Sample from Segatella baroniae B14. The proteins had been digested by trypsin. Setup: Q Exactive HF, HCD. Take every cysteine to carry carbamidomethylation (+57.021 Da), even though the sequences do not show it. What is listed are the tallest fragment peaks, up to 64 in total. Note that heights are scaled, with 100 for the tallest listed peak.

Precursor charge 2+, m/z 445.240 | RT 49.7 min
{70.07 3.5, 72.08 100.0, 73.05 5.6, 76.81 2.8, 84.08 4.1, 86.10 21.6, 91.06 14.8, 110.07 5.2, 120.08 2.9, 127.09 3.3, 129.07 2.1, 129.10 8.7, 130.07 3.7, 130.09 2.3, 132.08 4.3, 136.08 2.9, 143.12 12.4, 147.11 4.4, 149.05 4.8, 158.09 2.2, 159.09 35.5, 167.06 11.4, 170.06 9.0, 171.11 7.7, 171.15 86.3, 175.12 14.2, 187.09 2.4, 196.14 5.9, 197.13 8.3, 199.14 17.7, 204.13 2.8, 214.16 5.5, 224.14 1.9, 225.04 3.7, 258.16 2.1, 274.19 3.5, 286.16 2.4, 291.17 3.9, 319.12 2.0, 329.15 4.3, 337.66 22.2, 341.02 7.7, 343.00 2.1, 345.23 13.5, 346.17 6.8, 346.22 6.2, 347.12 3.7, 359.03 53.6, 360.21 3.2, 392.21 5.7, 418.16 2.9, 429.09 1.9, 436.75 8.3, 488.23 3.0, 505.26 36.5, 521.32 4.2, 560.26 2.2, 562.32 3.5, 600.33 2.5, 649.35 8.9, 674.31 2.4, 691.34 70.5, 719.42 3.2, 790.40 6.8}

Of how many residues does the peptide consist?
It has 7 residues.

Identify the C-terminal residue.
Arginine (R).

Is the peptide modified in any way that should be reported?
No reportable modification.

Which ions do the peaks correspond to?
175.12 (y1) | 274.19 (y2) | 345.23 (y3) | 505.26 (y4) | 691.34 (y5) | 346.17 (y5²⁺) | 790.40 (y6) | 199.14 (b2) | 158.09 (y1-NH3) | 488.23 (y4-NH3) | 674.31 (y5-NH3) | 337.66 (y5-NH3²⁺) | 171.15 (a2) | 143.12 (internal-AV-CO) | 171.11 (internal-AV) | 286.16 (internal-VW) | 319.12 (internal-WC-CO) | 347.12 (internal-WC) | 418.16 (internal-WCA) | 72.08 (Imm-V) | 159.09 (Imm-W)

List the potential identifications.
- VVWCAVR (99%)

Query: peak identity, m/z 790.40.
Ion: y6. m/z: 790.40. Corresponds to the last 6 residues (VWCAVR), charge 1+.